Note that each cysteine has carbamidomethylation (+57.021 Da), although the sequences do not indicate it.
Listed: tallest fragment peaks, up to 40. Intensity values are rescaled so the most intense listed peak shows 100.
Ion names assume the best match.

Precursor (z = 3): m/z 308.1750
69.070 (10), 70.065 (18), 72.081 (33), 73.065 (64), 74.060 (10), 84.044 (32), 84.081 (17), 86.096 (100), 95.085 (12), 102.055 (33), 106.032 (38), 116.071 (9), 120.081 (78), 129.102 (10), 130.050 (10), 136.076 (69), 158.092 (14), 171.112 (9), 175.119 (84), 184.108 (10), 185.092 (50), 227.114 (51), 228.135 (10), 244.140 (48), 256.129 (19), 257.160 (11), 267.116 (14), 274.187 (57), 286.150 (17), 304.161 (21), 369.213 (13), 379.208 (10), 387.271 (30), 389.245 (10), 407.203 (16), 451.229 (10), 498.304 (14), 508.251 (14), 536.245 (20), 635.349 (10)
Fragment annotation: 175.119 = y1, 274.187 = y2, 387.271 = y3, 244.140 = b2, 407.203 = b3, 536.245 = b4, 158.092 = y1-NH3, 257.160 = y2-NH3, 498.304 = y4-H2O, 227.114 = b2-NH3, 379.208 = a3, 508.251 = a4, 72.081 = immonium V, 84.044 = immonium E-H2O, 86.096 = immonium L/I, 102.055 = immonium E, 136.076 = immonium Y
Rank 1: SRYELVR (almost certain)
Mods: none | Chemical formula: C40H67N13O12 | Bond coverage: 5 of 6

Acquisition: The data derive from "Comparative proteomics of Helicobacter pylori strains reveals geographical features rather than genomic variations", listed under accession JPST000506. Recorded for this sample: organism: Helicobacter pylori. Peptides were produced with trypsin as the protease.